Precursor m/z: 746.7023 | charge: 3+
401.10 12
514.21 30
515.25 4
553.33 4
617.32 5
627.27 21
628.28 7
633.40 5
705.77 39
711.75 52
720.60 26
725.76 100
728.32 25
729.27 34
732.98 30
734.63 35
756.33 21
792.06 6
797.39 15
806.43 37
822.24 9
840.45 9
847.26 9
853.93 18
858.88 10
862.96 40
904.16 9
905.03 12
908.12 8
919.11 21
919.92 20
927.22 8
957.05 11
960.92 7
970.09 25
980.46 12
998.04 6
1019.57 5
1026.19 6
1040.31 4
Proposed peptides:
1) DYFEEYGK[+8.0142]IDTIEIITDR[+10.0083] - 0.99
Mods: a heavy SILAC label on K8 and a heavy SILAC label on R18
Calculated monoisotopic mass: 2237.0859 Da
Mass error: -0.4 ppm
Taxon: Homo sapiens
Measured neutral mass: 2237.085 Da
Order taken from the database: D1-Y2, F3-Y6, I9-I12, D17-R18
Peaks accounted for: 862.96 b(14)++ | 806.43 b(13)++ | 732.98 b(12)-H2O++ | 514.21 y(4) | 970.09 b(16)++ | 627.27 y(5) | 756.33 y(6) | 853.93 b(14)-H2O++ | 797.39 b(13)-H2O++ | 980.46 y(16)++ | 401.10 y(3) | 847.26 b(6) | 904.16 b(7) | 960.92 b(16)-H2O++ | 628.28 y(5) M+1 | 515.25 y(4) M+1 | 1040.31 b(8)

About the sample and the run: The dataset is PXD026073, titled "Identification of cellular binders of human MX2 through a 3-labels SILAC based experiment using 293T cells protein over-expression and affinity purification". The sample was sourced from Homo sapiens. Proteins were proteolysed with trypsin. Instrument: LTQ Orbitrap Velos. MS2 resolution: low (0.5 m/z tolerance).